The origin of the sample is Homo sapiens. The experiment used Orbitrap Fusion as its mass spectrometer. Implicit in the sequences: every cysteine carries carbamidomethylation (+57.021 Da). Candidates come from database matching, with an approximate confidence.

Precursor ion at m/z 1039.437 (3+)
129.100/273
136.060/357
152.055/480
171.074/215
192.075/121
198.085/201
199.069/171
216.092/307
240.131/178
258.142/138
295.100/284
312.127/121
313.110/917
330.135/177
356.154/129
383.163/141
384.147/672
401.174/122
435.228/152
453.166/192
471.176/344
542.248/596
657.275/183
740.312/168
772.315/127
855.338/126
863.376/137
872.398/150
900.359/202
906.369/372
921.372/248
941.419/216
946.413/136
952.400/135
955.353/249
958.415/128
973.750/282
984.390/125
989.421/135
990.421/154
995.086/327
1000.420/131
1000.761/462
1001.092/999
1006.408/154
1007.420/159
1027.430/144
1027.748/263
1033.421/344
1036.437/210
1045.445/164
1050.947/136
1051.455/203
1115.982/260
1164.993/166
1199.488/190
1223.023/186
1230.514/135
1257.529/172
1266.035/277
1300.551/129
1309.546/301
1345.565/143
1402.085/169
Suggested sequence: QSNASSDVEVEEKETSVSKEDT[Phospho]DHEEK - fairly confident, 85% / QSNASSDVEVEEKETSVS[Phospho]KEDTDHEEK - doubtful, 10%
Elemental formula: C121H195N34O60P | Calculated monoisotopic mass: 3115.2990 Da | Cleavages seen: 6 of 26 | Species: Homo sapiens | Measured neutral mass: 3115.289 Da
Interpreted peaks (first sequence): 313.11 b3-NH3, 384.15 b4-NH3, 542.25 y4, 1033.42 p-H2O^3, 471.18 b5-NH3, 216.09 b2, 1309.55 y23-H3PO4^2, 1266.04 y22-H3PO4^2, 129.10 y1-H2O, 921.37 y15^2, 1051.46 y18-H3PO4^2+i, 900.36 b9-H2O, 198.09 b2-H2O, 1199.49 y10-H3PO4, 657.28 y5, 330.14 b3, 1257.53 b12-H2O, 199.07 b2-NH3, 1402.09 y25-H3PO4^2, 740.31 y6-H3PO4, 1164.99 y20-H3PO4^2, 872.40 y15-H3PO4^2, 383.16 b4-H2O, 258.14 y2-H2O, 1050.95 y18-H3PO4^2, 1230.51 b22^2, 1000.42 b10-NH3, 772.32 b8-NH3, 855.34 y7-H3PO4, 984.39 y8-H3PO4, 401.17 b4, 312.13 b3-H2O